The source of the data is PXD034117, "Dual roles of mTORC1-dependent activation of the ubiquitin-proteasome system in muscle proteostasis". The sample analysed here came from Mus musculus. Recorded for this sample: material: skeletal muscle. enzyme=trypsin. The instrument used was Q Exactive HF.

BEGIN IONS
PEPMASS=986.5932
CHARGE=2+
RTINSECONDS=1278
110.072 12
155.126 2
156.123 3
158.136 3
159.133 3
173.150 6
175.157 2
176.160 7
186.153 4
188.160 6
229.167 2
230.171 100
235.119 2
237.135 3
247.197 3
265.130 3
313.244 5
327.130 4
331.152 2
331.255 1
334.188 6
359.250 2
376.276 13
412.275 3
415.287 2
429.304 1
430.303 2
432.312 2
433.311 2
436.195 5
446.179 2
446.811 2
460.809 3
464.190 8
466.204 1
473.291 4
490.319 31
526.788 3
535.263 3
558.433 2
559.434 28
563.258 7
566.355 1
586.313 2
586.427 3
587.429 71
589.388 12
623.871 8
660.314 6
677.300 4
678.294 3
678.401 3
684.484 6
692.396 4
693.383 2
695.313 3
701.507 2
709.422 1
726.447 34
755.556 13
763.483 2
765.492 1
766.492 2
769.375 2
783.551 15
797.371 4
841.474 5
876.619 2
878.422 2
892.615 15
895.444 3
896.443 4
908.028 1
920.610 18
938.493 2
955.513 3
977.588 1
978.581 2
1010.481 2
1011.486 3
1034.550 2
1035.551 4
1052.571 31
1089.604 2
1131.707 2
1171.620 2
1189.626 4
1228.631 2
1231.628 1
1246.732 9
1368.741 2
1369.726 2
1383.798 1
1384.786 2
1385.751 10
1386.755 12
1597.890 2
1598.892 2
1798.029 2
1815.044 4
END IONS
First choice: [TMT6plex]-K[TMT6plex]PVHPNDHVNK[TMT6plex]
Posterior probability: 99%
Modified residues: a TMT 6/10/11-plex tag on the N-terminus, a TMT 6/10/11-plex tag on K1 and a TMT 6/10/11-plex tag on K11
Molecular formula: C80[13C]12H149N22[15N]3O22
Calculated mass: 1971.1623 Da
Matched intensity: 78%
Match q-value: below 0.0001
Protein: Fumarate hydratase, mitochondrial (Fh, P97807)
Position in protein: 170-180
Organism: Mus musculus
Order taken from the database: none
Annotated peaks:
230.171 → intact tag
587.429 → b1
726.447 → y4
1052.571 → y7
490.319 → y2
559.434 → a1
920.610 → b4
783.551 → b3
892.615 → a4
376.276 → y1
755.556 → a3
110.072 → immonium H
589.388 → y3
1386.755 → y10 isotope
1385.751 → y10
1246.732 → b7
464.190 → internal-HPND
623.871 → b7++
563.258 → internal-PNDHV
660.314 → internal-PVHPND
334.188 → internal-PVH
684.484 → b2
841.474 → y5
473.291 → y2-NH3
692.396 → b8++
327.130 → internal-PND
1189.626 → y8
677.300 → internal-PNDHVN
1035.551 → y7-NH3
955.513 → y6
237.135 → internal-VH
526.788 → y7++
938.493 → y6-NH3
693.383 → y10++
235.119 → internal-HP
1171.620 → y8-H2O
359.250 → y1-NH3
1131.707 → b6
586.313 → y8-H2O++
1383.798 → b8
977.588 → parent-H2O++
566.355 → b6++
466.204 → internal-NDHV
709.422 → y4-NH3